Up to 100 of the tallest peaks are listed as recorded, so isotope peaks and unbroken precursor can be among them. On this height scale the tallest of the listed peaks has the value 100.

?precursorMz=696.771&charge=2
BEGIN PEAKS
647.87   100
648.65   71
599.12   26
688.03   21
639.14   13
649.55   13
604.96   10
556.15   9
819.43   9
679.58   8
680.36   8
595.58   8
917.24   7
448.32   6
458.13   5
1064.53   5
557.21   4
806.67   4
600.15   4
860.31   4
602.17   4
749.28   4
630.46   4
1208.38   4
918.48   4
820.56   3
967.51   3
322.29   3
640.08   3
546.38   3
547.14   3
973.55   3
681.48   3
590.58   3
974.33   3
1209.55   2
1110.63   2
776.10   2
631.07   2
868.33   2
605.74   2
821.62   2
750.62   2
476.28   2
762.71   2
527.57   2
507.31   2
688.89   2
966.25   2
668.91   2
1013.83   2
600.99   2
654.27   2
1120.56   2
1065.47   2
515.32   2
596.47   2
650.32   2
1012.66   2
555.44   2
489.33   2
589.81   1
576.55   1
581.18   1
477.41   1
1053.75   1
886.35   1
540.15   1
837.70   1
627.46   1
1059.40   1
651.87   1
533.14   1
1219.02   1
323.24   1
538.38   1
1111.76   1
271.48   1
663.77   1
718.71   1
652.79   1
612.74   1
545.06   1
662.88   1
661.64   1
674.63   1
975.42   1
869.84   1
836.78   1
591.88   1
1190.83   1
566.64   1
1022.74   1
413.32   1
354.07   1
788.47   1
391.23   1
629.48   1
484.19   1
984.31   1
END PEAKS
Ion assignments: 322.29 [y2] | 546.38 [y4] | 860.31 [y6] | 917.24 [y7] | 1064.53 [y8] | 1208.38 [y10] | 604.96 [y10²⁺] | 1110.63 [y10-H3PO4] | 556.15 [y10-H3PO4²⁺] | 458.13 [b5-H2O] | 602.17 [b7-H3PO4] | 749.28 [b8-H3PO4] | 973.55 [b10-H3PO4] | 819.43 [y7-H3PO4 or a8] | 647.87 [p-H3PO4²⁺] | 688.03 [p-H2O²⁺] | 1065.47 [y8 13C] | 1111.76 [y10-H3PO4 13C] | 1209.55 [y10 13C]
Best match: ALGSFGS[Phospho]FGS[Phospho]FR 99%
Elemental formula: C57H83N15O22P2
Monoisotopic mass: 1391.5312 Da
Intensity explained: 42%
Protein: Probable aquaporin PIP2-4 (PIP2-4, Q9FF53)
Precursor neutral mass: 1391.527 Da
Order not fixed by the main ion series: A1-L2, G3-S4, S7-F8, G9-S10, F11-R12

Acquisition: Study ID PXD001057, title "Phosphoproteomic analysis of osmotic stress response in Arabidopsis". Sample organism: Arabidopsis thaliana. Sample conditions: strain: Columbia-0; genotype: wild type; time: 10 d growth, 5 min treatment; medium: modified Murashige and Skoog liquid medium with 1% sucrose; extract: soluble fraction, phosphopeptides enriched by TiO2; fraction: SCX fraction 3. Source instrument: LTQ Orbitrap. Low-resolution MS/MS; allow 0.5 m/z on fragment masses.